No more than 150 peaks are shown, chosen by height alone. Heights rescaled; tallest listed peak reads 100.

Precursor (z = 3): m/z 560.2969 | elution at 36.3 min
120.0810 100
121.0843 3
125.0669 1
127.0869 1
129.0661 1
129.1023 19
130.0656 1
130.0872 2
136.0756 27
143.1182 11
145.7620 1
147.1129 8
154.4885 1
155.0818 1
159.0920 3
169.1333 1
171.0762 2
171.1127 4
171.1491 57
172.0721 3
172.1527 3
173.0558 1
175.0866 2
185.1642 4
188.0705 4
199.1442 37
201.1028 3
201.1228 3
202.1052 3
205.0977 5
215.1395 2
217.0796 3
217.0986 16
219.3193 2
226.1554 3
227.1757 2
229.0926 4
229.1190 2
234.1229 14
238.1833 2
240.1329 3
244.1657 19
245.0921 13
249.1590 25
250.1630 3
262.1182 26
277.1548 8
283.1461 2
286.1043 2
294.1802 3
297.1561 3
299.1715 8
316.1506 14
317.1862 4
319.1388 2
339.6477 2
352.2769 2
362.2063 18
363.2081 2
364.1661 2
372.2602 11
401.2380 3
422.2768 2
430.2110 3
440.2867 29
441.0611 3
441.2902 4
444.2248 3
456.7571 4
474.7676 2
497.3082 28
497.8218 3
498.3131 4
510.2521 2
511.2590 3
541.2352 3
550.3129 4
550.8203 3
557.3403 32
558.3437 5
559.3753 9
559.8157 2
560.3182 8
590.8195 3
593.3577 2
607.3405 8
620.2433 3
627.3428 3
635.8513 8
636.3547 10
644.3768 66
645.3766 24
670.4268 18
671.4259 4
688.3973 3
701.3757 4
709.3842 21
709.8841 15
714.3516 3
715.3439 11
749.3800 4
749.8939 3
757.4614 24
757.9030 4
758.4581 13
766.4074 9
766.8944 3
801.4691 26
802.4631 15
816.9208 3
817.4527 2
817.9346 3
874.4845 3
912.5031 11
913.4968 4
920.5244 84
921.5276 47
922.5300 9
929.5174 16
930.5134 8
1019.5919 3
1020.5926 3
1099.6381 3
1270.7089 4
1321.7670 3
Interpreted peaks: 147.1129: y1 +K | 244.1657: y2 +P | 372.2602: y3 +K | 557.3403: y5 +GQ | 670.4268: y6 +L | 801.4691: y7 +M | 401.2380: y7^2+ | 929.5174: y8 +Q | 1099.6381: y10 +GL | 550.3129: y10^2+ | 607.3405: y11^2+ +N | 1270.7089: y12 +G | 635.8513: y12^2+ | 709.3842: y13^2+ +F | 766.4074: y14^2+ +N | 262.1182: b2 +FN | 766.8944: b14^2+ | 129.1023: y1-18 | 130.0872: y1-17 | 226.1554: y2-18 | 912.5031: y8-17 | 456.7571: y8-17^2+ | 627.3428: y12-17^2+ | 757.9030: y14-17^2+ | 245.0921: b2-17 | 620.2433: b6-17 | 234.1229: a2 | 229.0926: GNG internal | 299.1715: GLQ internal | 319.1388: NFG internal | 430.2110: GLQM internal | 120.0810: imm(F) | 121.0843: imm(F) isotope | 558.3437: y5 isotope | 636.3547: y12^2+ isotope | 671.4259: y6 isotope | 709.8841: y13^2+ isotope | 930.5134: y8 isotope
Best hit: FNFGNGLQMLGQKPK
Conf.: near certain
Not ruled out: -
Modifications: none | Formula: C76H119N21O20S | Error: +1.7 ppm | Intensity explained: 38% | Bond coverage: 12 of 14 | From protein: Fatty acid CoA ligase Acsl3 (ACSL3, O95573) | Location: 145-159 | Precursor neutral mass: 1677.869 Da | Residues the ladder does not order: G6-L7, G11-Q12

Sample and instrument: The sample is from Homo sapiens. The sample: run type: fraction series; strain: Hep3B; material: cells; health: hepatocellular carcinoma; method: Q Exactive, data-dependent LC-MS/MS; fraction: fraction 20. Fragmentation | HCD.